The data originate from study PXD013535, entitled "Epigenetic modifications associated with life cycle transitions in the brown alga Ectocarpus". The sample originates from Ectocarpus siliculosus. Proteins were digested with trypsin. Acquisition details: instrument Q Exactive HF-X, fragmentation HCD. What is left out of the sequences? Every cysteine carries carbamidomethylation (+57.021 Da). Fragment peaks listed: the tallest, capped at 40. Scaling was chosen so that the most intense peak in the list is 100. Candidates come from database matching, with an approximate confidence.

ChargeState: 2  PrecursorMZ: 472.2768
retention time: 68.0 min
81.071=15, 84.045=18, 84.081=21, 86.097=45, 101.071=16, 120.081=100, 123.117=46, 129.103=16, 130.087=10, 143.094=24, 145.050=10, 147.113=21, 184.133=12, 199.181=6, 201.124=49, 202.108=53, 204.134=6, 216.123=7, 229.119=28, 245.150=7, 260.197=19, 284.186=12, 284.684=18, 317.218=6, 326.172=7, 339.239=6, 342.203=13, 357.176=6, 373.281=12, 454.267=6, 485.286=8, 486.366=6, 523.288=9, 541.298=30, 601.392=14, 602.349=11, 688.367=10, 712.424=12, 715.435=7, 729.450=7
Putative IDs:
  DLLAVDLGK (99%)
Modified residues: none; Formula: C42H74N10O14; Theoretical neutral mass: 942.5386 Da; Bond coverage: 5 of 8; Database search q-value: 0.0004; Observed mass: 942.539 Da
Identified fragments: y1 (147.113); y2 (204.134); y3 (317.218); y6 (602.349); y7 (715.435); b2 (229.119); b3 (342.203); y1-H2O (129.103); y1-NH3 (130.087); a2 (201.124); imm. K-NH3 (84.081); imm. L/I (86.097)
Probable co-eluting peptide: KPLDSFQDILLK, charge 3, m/z 472.94; its peaks: y2 (260.197); b3 (339.239); y3 (373.281); b4 (454.267); y4 (486.366); b5 (541.298); y5 (601.392); b6 (688.367); y6 (729.450)